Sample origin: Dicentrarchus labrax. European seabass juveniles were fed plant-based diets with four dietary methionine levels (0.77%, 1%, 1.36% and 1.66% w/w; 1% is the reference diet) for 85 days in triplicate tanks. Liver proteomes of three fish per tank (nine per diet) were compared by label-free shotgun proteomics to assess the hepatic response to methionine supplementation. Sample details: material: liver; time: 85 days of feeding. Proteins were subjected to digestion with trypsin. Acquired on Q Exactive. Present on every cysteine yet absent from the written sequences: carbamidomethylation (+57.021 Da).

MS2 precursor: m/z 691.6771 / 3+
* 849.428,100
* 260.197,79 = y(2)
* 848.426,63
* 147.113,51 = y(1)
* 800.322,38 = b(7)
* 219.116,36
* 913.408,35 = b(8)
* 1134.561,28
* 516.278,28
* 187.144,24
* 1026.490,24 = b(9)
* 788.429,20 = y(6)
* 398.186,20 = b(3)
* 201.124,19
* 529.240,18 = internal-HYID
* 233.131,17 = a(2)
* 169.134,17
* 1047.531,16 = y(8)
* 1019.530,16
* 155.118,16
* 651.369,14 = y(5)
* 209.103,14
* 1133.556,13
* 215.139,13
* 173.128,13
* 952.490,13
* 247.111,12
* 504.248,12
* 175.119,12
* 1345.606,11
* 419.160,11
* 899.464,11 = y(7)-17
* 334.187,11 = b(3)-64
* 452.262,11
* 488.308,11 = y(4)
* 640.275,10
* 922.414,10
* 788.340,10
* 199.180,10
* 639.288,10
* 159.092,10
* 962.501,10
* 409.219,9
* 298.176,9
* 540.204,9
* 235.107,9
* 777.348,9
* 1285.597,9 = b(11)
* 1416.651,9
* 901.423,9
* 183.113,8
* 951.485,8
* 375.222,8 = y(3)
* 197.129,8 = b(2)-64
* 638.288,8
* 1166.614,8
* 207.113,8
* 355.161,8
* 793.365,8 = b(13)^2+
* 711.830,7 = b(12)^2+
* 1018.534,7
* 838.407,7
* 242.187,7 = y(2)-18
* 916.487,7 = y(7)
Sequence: M[+15.9949]LHASEDLLMQHYIDLK
Confidence: 99%
Formula: C91H145N23O28S2; Theoretical neutral mass: 2072.0071 Da; Bonds covered: 11 of 16; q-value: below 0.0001; Source protein: Nucleoside diphosphate kinase (LOC127372923, A0A8C4GH80); Observed mass: 2072.009 Da; Order not shown by the fragments: M1-H3, A4-D7
Further peaks fit a co-eluting peptide: M[+15.9949]VDGLPINDFSR, charge 2, m/z 690.34; its peaks: 175.119 = y(1), 247.111 = b(2), 409.219 = y(3), 419.160 = b(4), 638.288 = y(5), 848.426 = y(7), 1018.534 = y(9), 1133.556 = y(10)